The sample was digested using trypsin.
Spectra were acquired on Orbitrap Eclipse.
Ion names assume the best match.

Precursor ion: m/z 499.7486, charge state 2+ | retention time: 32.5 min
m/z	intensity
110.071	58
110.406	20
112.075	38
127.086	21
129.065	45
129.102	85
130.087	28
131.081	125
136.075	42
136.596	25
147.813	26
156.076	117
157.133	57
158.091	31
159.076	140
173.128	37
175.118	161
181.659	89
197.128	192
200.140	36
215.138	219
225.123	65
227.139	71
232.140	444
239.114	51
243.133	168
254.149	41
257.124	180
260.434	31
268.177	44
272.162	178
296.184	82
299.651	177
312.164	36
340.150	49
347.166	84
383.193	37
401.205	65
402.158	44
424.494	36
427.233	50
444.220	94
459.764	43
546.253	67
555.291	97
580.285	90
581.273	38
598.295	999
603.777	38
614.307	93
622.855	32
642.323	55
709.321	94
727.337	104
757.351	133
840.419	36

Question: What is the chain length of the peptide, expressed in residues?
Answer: 10 residues in total.

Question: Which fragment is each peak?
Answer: 131.08 -> a2; 158.09 -> y1-NH3; 159.08 -> b2; 175.12 -> y1; 215.14 -> internal LE-CO; 225.12 -> internal LE-H2O; 232.14 -> y2; 243.13 -> internal LE; 254.15 -> b3-H2O; 272.16 -> b3; 299.65 -> y6 2+; 347.17 -> y3; 383.19 -> b4-H2O; 401.21 -> b4; 444.22 -> y4; 581.27 -> y6-NH3; 598.30 -> y6; 709.32 -> y7-H2O; 727.34 -> y7; 840.42 -> y8

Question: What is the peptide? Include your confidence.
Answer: SALEPGPN(+0.98)GR
Chance of being right: 99%
Could also be: nothing close